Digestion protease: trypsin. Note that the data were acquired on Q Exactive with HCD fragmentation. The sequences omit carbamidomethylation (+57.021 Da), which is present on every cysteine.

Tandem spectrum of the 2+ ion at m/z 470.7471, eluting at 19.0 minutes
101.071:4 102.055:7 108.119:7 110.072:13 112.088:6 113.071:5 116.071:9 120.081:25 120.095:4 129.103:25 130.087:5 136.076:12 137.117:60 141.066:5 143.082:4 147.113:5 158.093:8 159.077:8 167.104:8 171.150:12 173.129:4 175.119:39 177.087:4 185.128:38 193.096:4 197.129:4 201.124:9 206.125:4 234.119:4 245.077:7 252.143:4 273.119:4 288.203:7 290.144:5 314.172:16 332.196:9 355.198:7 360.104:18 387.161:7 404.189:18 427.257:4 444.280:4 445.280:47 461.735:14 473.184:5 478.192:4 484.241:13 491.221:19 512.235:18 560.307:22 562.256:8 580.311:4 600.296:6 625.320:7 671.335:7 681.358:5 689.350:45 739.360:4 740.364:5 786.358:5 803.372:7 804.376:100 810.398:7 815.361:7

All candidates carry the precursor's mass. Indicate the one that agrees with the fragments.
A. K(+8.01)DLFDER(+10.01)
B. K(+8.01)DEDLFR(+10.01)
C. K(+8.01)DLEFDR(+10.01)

The answer is B. b and y ion matches: 5 for A, 7 for B and 4 for C.

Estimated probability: 0.99
Ion assignments: 102.055: Imm-E, 120.081: Imm-F, 185.128: y1+, 252.143: b2+, 332.196: y2+, 360.104: internal DED, 445.280: y3+, 560.307: y4+, 671.335: y5-H2O+, 689.350: y5+, 804.376: y6+